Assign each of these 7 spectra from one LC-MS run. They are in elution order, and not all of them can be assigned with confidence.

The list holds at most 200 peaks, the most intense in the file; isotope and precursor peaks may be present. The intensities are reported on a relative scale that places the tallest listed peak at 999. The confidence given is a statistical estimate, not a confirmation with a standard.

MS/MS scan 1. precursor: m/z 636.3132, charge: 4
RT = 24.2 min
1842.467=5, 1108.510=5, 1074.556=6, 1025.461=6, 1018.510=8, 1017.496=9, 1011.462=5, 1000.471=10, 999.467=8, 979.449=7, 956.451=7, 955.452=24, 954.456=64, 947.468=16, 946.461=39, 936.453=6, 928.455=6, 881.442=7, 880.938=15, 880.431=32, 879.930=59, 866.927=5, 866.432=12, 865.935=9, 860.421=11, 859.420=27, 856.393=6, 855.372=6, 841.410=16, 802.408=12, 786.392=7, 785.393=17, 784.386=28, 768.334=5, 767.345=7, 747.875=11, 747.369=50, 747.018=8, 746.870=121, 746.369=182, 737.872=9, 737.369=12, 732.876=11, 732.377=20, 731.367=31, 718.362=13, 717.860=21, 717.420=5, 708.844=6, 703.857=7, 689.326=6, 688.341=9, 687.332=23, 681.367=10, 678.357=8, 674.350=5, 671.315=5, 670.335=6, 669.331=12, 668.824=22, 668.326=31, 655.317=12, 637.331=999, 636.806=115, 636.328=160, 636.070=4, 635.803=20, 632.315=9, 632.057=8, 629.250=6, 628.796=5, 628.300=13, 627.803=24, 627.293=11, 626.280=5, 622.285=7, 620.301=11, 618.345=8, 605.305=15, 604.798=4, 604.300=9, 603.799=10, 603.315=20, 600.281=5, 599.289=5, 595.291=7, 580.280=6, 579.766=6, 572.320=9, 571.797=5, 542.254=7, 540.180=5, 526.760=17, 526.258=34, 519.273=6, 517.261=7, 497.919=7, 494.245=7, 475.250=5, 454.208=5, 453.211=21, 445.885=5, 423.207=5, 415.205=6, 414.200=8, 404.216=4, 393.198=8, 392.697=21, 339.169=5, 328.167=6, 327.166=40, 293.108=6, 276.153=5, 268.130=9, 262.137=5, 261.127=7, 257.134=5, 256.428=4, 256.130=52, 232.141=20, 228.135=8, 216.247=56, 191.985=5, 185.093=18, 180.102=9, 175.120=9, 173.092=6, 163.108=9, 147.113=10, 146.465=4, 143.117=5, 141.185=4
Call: GPRGETGPAGRP[Oxidation]GEVGPP[Oxidation]GPP[Oxidation]GP[Oxidation]AGEK (70%)
Observed mass: 2541.224 Da
Annotation: 746.369 b16++, 746.870 b16++ isotope, 954.456 y10, 879.930 b19++, 256.130 int. TGP, 747.369 b16++ 2nd isotope, 327.166 int. TGPA, 526.258 y11++, 880.431 b19++ isotope, 668.326 b14++, 784.386 y8, 955.452 y10 isotope, 687.332 y7, 668.824 b14++ isotope, 392.697 y8++, 717.860 b15++, 185.093 int. P[Oxidation]A, 526.760 y11++ isotope, 785.393 y8 isotope, 841.410 y9, 880.938 b19++ 2nd isotope, 718.362 b15++ isotope, 737.369 b24+++, 655.317 b7, 669.331 b14++ 2nd isotope, 747.875 b16++ 3rd isotope, 603.799 b13++, 147.113 y1, 268.130 int. GPP[Oxidation], 604.300 b13++ isotope, 688.341 y7 isotope, 393.198 y8++ isotope, 632.057 parent-NH3++++, 881.442 b19++ 3rd isotope, 956.451 y10 2nd isotope, 517.261 y5, 595.291 b13-NH3++, 786.392 y8 2nd isotope, 497.919 b16+++, 928.455 b20++, 328.167 int. TGPA isotope, 708.844 b15-H2O++, 580.280 b6-H2O, 936.453 y10-H2O, 276.153 y2, 445.885 b14+++, 257.134 int. TGP isotope, 604.798 b13++ 2nd isotope, 404.216 y4

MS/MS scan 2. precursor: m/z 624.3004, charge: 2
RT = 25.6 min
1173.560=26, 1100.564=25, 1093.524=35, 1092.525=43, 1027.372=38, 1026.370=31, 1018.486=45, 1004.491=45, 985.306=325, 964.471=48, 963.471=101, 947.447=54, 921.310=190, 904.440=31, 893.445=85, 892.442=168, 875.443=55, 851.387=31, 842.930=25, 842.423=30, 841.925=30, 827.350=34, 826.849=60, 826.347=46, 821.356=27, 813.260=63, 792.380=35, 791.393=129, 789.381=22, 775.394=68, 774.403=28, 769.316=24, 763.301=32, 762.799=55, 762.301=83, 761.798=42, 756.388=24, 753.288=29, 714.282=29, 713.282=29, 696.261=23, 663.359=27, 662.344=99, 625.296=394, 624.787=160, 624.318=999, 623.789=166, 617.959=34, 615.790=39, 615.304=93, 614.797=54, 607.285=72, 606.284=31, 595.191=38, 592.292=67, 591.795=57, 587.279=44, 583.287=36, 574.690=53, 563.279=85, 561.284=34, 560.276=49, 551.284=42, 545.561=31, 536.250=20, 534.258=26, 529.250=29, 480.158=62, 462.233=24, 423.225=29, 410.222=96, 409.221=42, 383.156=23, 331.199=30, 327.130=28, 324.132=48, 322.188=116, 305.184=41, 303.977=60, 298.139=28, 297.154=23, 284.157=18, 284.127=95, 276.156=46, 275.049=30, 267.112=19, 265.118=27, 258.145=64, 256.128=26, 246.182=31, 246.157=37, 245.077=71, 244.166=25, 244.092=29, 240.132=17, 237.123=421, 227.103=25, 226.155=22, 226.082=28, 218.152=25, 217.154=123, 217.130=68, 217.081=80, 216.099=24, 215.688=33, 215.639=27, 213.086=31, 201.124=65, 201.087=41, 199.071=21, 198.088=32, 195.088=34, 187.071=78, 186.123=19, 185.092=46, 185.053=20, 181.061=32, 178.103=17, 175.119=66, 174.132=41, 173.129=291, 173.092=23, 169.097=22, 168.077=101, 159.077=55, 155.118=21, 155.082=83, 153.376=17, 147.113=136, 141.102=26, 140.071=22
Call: GPEATEVTSEAR as its M+1 isotope (99%)
Mods: none | Matched intensity: 14% | Observed mass: 1246.586 Da (M+1 peak) | Order taken from the database: G1-P2, S9-E10
Annotation: 892.442 y8, 791.393 y7, 963.471 y9, 662.344 y6, 284.127 b3, 563.279 y5, 893.445 y8 isotope, 155.082 b2, 175.119 y1, 614.797 parent-H2O++, 964.471 y9 isotope, 1092.525 y10, 246.157 y2, 1093.524 y10 isotope, 256.128 a3, 462.233 y4

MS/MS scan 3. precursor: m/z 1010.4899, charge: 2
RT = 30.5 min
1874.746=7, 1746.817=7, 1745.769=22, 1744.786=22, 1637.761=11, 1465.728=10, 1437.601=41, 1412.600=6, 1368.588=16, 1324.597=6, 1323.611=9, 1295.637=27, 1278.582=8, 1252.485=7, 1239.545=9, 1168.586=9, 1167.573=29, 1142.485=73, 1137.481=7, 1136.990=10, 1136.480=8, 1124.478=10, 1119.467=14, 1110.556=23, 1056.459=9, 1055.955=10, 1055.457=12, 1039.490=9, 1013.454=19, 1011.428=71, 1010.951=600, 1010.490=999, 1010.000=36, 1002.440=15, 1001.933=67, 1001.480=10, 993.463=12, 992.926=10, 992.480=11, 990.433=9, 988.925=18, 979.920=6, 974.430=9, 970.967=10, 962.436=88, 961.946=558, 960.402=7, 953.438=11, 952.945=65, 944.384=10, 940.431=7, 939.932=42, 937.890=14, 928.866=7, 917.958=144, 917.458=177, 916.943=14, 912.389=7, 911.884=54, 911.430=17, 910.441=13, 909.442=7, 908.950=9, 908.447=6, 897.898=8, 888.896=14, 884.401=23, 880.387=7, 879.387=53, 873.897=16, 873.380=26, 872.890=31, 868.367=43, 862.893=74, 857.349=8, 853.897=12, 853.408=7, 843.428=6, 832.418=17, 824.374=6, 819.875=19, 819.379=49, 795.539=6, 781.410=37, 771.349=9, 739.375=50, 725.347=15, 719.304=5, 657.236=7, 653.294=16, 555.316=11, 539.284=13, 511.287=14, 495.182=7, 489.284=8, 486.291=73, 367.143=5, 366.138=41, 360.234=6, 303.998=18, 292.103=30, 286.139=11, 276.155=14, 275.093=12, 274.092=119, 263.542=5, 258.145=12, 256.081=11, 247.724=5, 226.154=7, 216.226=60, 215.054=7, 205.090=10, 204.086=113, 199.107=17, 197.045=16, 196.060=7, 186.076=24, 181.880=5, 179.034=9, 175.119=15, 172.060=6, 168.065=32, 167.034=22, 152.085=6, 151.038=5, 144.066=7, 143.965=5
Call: GEP[Oxidation]GPTGIQGPP[Oxidation]GPAGEEGKR (35%)
Observed mass: 2018.965 Da
Annotation: 1010.490 parent++, 917.458 y19++, 917.958 y19++ isotope, 1167.573 y12, 1295.637 y13, 1110.556 y11, 832.418 y17++, 175.119 y1, 725.347 b8, 910.441 b10, 1001.480 parent-H2O++, 1465.728 y15, 990.433 b11-NH3, 908.950 y19-NH3++, 1168.586 y12 isotope, 1278.582 y13-NH3, 489.284 y4, 853.408 b9, 908.447 y19-H2O++, 843.428 y8, 360.234 y3

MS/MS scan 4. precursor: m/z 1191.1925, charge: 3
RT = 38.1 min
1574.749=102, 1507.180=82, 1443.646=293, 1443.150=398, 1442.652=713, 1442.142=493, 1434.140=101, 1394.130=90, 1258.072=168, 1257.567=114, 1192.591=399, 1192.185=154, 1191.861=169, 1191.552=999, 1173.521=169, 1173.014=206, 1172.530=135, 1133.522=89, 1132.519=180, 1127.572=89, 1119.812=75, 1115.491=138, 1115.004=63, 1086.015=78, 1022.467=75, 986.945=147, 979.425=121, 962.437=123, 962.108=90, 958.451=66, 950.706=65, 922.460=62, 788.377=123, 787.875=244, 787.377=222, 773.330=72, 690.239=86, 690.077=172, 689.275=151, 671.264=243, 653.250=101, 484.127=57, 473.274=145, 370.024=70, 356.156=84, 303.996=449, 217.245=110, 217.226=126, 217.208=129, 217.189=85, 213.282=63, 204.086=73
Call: SGAGTGEEPGSQGLNGEAGPEDPSRETSAEEN[Deamidated]GPTAK (55%)
Observed mass: 3570.556 Da
Annotation: 1442.652 y29++ isotope, 1442.142 y29++, 1443.150 y29++ 2nd isotope, 1443.646 y29++ 3rd isotope, 787.875 y15++, 671.264 b8-H2O, 1258.072 y25++ isotope, 689.275 b8, 986.945 y19++, 473.274 y5, 1115.491 y22++, 1172.530 y23++, 788.377 y15++ isotope, 1257.567 y25++, 1574.749 y15, 356.156 b5-H2O, 1022.467 y20++, 958.451 y18++

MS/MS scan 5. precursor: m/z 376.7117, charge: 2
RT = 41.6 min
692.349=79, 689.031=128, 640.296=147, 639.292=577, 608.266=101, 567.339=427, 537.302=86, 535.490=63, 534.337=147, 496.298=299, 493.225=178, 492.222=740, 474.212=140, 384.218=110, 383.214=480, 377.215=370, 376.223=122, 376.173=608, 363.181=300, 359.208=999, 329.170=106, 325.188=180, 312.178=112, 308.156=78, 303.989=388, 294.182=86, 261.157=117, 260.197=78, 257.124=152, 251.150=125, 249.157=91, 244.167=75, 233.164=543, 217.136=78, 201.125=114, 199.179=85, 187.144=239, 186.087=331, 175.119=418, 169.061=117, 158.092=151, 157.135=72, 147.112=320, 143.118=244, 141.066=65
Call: ANALAHR (98%)
Mods: none | Matched intensity: 25% | Observed mass: 751.409 Da | Order taken from the database: A1-N2
Annotation: 383.214 y3, 567.339 y5, 175.119 y1, 186.087 b2, 496.298 y4, 257.124 b3, 158.092 a2, 169.061 b2-NH3, 312.178 y2, 384.218 y3 isotope

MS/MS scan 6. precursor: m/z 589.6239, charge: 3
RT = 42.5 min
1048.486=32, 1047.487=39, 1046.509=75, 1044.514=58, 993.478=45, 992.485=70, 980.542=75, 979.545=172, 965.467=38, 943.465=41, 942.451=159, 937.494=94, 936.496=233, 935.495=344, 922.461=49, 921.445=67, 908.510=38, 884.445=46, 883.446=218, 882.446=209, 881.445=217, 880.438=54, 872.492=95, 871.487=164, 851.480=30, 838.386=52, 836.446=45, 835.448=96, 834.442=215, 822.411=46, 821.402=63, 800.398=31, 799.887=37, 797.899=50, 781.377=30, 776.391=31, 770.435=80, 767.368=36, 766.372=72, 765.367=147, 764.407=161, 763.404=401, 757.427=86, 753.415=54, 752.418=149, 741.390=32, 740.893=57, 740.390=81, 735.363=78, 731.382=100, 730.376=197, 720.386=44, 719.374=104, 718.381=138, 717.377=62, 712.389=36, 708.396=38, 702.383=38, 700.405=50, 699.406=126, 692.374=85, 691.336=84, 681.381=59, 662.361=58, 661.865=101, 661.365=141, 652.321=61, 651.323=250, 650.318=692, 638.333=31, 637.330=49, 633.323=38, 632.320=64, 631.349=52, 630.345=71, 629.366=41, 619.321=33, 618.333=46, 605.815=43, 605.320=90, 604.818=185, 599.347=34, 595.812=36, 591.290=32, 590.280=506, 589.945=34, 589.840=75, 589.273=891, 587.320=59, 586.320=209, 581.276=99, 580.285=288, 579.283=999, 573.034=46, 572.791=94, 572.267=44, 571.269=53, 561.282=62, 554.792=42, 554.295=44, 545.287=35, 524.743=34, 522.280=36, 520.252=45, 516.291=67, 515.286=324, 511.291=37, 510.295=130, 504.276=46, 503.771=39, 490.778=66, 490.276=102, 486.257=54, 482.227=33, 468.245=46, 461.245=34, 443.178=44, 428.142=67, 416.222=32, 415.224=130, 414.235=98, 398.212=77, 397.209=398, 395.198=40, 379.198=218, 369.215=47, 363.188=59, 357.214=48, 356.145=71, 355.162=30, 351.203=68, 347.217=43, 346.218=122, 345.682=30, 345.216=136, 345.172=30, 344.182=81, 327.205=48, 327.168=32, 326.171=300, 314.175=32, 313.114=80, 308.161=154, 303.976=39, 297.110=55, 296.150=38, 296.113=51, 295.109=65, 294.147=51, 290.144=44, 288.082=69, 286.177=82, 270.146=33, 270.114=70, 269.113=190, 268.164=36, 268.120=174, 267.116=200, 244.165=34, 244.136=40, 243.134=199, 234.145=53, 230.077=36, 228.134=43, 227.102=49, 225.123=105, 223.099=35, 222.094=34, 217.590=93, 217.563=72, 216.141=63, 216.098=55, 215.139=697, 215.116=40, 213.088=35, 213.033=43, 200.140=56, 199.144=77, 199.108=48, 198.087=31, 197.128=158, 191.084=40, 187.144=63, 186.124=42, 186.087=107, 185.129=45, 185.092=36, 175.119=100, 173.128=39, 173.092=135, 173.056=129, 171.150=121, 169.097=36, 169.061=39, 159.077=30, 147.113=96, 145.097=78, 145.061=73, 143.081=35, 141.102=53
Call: DGDGTITTK[Carbamidomethyl]ELGTVM[Oxidation]R (70%)
Observed mass: 1765.850 Da
Annotation: 579.283 y5, 580.285 y5 isotope, 604.818 y10++, 661.365 y11++, 173.056 b2, 661.865 y11++ isotope, 175.119 y1, 605.320 y10++ isotope, 692.374 y6, 740.390 y13++, 145.061 a2, 288.082 b3, 428.142 b5-H2O, 821.402 y7, 561.282 y5-H2O, 662.361 y11++ 2nd isotope, 740.893 y13++ isotope, 797.899 y14++, 822.411 y7 isotope, 504.276 y8++ isotope, 554.295 y9++, 290.144 y5++, 554.792 y9++ isotope, 503.771 y8++, 708.396 y13-CH4SO++, 595.812 y10-H2O++, 522.280 y4, 545.287 y9-H2O++, 741.390 y13++ 2nd isotope

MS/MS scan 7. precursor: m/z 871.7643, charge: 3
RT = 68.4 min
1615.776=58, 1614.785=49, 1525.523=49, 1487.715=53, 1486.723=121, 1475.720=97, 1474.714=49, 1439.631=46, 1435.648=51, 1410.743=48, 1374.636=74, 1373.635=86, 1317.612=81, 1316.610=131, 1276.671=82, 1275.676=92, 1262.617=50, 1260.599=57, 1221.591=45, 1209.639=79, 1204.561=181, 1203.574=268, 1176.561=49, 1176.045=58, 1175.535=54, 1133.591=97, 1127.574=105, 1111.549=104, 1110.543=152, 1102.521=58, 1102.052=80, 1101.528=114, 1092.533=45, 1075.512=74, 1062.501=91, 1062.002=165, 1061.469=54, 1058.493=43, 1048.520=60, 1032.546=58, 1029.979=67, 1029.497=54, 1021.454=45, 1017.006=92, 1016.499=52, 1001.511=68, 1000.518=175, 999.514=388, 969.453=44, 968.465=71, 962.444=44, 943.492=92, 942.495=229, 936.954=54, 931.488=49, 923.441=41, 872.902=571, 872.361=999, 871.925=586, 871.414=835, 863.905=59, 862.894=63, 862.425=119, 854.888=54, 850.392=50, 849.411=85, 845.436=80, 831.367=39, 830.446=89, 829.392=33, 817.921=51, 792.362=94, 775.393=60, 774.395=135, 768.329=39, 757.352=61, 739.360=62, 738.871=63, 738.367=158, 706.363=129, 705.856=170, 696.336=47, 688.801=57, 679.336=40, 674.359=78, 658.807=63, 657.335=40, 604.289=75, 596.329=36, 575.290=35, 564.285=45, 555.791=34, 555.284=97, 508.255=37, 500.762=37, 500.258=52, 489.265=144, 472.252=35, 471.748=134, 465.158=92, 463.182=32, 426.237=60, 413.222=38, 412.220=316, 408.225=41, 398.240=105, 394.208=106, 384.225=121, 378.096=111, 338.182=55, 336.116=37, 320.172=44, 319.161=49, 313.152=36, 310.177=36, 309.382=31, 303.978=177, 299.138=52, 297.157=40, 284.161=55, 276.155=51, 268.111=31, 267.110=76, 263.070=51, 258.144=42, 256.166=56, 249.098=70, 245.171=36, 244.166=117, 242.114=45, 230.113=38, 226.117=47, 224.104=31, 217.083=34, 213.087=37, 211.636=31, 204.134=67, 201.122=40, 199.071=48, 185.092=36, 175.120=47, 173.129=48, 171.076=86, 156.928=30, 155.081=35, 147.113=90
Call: GPSGLP[Oxidation]GPP[Oxidation]GPP[Oxidation]GSP[Oxidation]GIQGPAGLDGLDGK (55%); alternatively GPSGLP[Oxidation]GPP[Oxidation]GP[Oxidation]PGSP[Oxidation]GIQGPAGLDGLDGK (10%)
Observed mass: 2612.271 Da
Annotation, assuming the first: 999.514 y11, 412.220 b5, 1203.574 b14, 942.495 y10, 1000.518 y11 isotope, 705.856 y15++, 1110.543 y12-NH3, 489.265 y5, 774.395 y8, 471.748 y10++, 1316.610 b15, 706.363 y15++ isotope, 384.225 a5, 1486.723 b17, 1101.528 y24++, 394.208 b5-H2O, 1127.574 y12, 1111.549 y12-NH3 isotope, 555.284 y12-H2O++, 943.492 y10 isotope, 1017.006 y22++ isotope, 147.113 y1, 171.076 int. P[Oxidation]G, 1373.635 b16, 849.411 b10, 1317.612 b15 isotope, 845.436 y9, 604.289 y6, 1374.636 b16 isotope, 204.134 y2, 775.393 y8 isotope, 1615.776 b18 isotope, 284.161 int. GLP[Oxidation], 1487.715 b17 isotope, 299.138 b4, 500.258 y11++, 1016.499 y22++, 319.161 y3, 1614.785 b18, 1410.743 y15, 226.117 int. GPA, 242.114 b3, 564.285 y12++, 1221.591 y27-NH3++, 1092.533 y24-H2O++, 258.144 int. SGL, 679.336 b8, 413.222 b5 isotope, 500.762 y11++ isotope, 185.092 int. PS, 472.252 y10++ isotope, 155.081 b2, 224.104 b3-H2O

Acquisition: The sample is from Bos taurus. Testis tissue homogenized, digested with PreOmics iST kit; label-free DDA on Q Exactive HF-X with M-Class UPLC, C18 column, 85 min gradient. Sample details: material: testes parenchyma. Digestion of the proteins employed trypsin. Note that fragmentation was by HCD.